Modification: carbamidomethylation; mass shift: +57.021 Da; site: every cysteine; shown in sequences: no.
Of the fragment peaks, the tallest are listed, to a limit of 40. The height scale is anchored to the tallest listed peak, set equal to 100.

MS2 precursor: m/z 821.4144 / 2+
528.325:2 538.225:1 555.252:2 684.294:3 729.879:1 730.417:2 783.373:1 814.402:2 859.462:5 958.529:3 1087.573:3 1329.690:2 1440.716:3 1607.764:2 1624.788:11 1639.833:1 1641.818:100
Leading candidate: (+27.99)-GVQNQEVETTGARPK
Conf.: less likely
Precursor neutral mass: 1640.814 Da
What each peak is: 528.325: y5+ | 538.225: b5-NH3+ | 555.252: b5+ | 684.294: b6+ | 730.417: y7+ | 859.462: y8+ | 958.529: y9+ | 1087.573: y10+ | 1440.716: y13-NH3+ | 1641.818: precursor+

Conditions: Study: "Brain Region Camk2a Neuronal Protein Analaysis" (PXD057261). Derived from Mus musculus. Camk2a+ excitatory neurons in mice were labelled in vivo with a cell-type-specific BONCAT tool (mutant PheRS expressed under Camk2a-Cre), brain regions were dissected, and labelled nascent proteins were enriched and analysed by LC-MS. These runs compare cortex from a BONCAT transgenic mouse with a wild-type background control to identify labelled neuronal proteins. Conditions of this sample: extract: BONCAT-labelled protein enrichment (DBCO beads). The proteins underwent trypsin digestion. Spectra from timsTOF Pro.